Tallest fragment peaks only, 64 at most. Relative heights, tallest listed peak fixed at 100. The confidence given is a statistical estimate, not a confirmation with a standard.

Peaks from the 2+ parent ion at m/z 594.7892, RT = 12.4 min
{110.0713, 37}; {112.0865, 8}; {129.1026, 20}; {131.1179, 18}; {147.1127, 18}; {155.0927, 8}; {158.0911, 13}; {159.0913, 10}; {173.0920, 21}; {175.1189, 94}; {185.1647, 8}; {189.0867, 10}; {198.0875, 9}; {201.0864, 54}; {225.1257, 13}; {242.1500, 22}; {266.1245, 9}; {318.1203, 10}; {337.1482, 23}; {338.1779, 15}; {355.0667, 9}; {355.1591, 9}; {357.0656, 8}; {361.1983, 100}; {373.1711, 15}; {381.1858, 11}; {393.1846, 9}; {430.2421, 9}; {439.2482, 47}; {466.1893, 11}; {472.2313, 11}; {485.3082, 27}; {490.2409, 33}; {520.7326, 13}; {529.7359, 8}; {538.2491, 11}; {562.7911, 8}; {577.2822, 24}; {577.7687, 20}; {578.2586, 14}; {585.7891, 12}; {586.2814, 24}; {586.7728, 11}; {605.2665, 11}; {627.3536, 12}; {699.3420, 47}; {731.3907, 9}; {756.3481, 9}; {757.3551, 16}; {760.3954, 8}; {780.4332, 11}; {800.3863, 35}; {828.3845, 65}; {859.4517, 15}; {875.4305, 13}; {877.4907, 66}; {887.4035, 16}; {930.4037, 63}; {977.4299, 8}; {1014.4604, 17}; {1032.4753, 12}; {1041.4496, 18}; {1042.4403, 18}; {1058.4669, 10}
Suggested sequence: LQGERDEWR
Reliability: 0.99
Mods: none; Mass error: -3.8 ppm; Intensity explained: 46%; Cleavages seen: 7 of 8; From protein: Envoplakin (EVPL, E1B9N6); Order not shown by the fragments: G3-E4
What each peak is: 361.1983 = y2 | 175.1189 = y1 | 828.3845 = b7 | 930.4037 = y7-NH3 | 699.3420 = b6 | 800.3863 = a7 | 490.2409 = y3 | 586.2814 = parent-NH3++ | 242.1500 = b2 | 1014.4604 = b8 | 225.1257 = b2-NH3 | 158.0911 = y1-NH3 | 585.7891 = parent-H2O++ | 472.2313 = y3-H2O | 605.2665 = y4 | 538.2491 = y8++ | 381.1858 = y5++ | 1058.4669 = y8-NH3 | 159.0913 = imm. W | 529.7359 = y8-NH3++ | 112.0865 = imm. R-NH3

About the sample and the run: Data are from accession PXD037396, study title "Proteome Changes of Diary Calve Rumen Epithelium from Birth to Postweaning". Species sampled: Bos taurus. Recorded for this sample: strain: Holstein; material: rumen epithelium. Digestion of the proteins employed trypsin. Fragmentation: HCD; instrument: Q Exactive HF.